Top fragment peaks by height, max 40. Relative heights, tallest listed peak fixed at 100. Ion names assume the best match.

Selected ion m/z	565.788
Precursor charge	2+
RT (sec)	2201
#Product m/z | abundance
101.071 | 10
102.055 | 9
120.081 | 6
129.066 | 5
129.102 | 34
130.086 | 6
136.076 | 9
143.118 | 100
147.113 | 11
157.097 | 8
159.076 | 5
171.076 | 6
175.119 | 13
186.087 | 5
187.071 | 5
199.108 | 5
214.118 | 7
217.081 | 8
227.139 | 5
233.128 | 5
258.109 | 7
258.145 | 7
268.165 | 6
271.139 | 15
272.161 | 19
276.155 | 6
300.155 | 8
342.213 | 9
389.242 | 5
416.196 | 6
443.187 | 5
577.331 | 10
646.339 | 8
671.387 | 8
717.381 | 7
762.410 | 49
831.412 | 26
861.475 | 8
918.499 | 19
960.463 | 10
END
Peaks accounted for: {"143.118": "a1", "129.102": "y1-H2O", "831.412": "y8", "272.161": "a2", "147.113": "y1", "101.071": "AG-CO internal", "960.463": "y9", "102.055": "Imm-E", "300.155": "b2", "646.339": "y6", "717.381": "y7", "258.145": "y2-H2O", "258.109": "AGE internal", "276.155": "y2", "130.086": "y1-NH3", "187.071": "GE internal", "186.087": "NA internal", "389.242": "y3", "129.066": "AG internal", "159.076": "GE-CO internal"}
Best match: [+57.0215]-LENAGEAIEK, strong, 85%; or anything else, very weak, 15%
Modifications: carbamidomethylation on the N-terminus
Share of listed intensity explained: 58%
Bond coverage: 7 of 9
Protein match: Uncharacterized protein (D9Q98_001401, A0A9D4U1B4)
Location: 299-308
Measured neutral mass: 1129.561 Da
Stretches of unproven order: G5-A7

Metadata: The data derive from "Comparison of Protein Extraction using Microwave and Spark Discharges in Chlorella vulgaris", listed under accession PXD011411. Source species: Chlorella vulgaris. Peptides were produced with trypsin as the protease. Which instrument and fragmentation? Q Exactive and HCD.